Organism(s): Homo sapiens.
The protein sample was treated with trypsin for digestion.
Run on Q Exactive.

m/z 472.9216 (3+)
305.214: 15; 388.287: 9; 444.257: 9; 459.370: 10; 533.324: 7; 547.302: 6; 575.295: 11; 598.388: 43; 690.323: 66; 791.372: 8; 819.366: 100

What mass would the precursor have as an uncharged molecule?
The value is 1415.743 Da, the product of (m/z − 1.00728) and 3.

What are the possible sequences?
* SSRLMDEFK[TMTpro] - near certain

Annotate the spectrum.
598.39  y2
444.26  b4
575.30  b5
690.32  b6
819.37  b7
547.30  a5
791.37  a7
305.21  tag ion

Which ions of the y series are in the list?
y2.

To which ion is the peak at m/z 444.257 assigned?
The ion observed at m/z 444.257 is b4. It represents the first 4 residues (SSRL), charge 1+.

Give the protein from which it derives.
DNA-dependent protein kinase catalytic subunit (PRKDC, P78527), residues 140 to 148.